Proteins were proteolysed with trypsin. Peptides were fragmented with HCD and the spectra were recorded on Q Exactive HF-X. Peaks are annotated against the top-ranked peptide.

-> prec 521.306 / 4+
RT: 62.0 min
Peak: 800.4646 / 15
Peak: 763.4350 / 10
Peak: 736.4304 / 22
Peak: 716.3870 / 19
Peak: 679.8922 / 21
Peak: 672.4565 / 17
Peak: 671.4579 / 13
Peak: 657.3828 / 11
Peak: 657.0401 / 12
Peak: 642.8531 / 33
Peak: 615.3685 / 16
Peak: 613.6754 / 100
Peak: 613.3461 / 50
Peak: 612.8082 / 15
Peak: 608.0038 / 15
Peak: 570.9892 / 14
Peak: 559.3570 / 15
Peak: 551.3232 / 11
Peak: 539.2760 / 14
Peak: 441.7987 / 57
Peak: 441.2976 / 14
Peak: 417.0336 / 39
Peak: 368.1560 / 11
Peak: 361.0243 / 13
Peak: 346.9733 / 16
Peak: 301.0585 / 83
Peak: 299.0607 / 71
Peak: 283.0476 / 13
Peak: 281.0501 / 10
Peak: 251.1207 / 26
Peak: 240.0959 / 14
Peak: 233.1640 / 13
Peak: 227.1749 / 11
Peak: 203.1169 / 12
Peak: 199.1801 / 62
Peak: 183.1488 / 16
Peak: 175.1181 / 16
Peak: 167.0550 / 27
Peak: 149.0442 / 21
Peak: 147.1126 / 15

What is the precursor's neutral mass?
The value is 2081.195 Da, the product of (m/z − 1.00728) and 4.

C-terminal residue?
Residue: arginine (R).

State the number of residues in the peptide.
Residue count: 17.

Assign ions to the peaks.
y1 +R = 175.12, y9^2 = 551.32, y10^2 +K = 615.37, y11^2 +E = 679.89, y12^2 +L = 736.43, y13^2 +Q = 800.46, y16^3 +IQQ = 657.04, b2 +LI = 227.17, a2 = 199.18

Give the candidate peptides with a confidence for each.
LIQQQLEKELNTLRVTR - 0.99

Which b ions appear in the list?
b2.

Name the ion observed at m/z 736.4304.
The peak at m/z 736.4304 comes from y12^2, that is, the last 12 residues (LEKELNTLRVTR), charge 2+.